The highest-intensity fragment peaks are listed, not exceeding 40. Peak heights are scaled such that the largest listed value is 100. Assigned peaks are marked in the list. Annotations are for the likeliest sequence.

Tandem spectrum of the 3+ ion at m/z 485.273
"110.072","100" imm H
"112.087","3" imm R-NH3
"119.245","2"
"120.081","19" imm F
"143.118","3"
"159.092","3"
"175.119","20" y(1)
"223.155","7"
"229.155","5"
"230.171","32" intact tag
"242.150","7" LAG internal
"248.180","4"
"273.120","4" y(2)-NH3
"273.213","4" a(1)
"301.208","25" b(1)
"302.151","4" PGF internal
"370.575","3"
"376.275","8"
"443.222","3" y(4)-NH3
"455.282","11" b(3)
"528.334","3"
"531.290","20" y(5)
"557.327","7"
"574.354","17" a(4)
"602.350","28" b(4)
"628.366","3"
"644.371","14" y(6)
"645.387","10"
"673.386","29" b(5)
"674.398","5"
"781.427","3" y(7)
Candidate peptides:
1. [TMT6plex]-APGFAHLAGLDR (confidence 99%)
Chemical formula: C63[13C]4H105N18[15N]O17 | Calculated monoisotopic mass: 1452.8040 Da | Explained intensity: 84% | Bond coverage: 7 of 11 | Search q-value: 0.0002 | Source protein: NADH dehydrogenase [ubiquinone] iron-sulfur protein 2, mitochondrial (ndufs2, F1Q4N4) | Position in protein: 427-438 | Species: Danio rerio | Neutral mass: 1452.797 Da

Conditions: organism=Danio rerio. The sample: material: liver; time: 21 days exposure. Protease for the digest: trypsin. Source instrument: Q Exactive.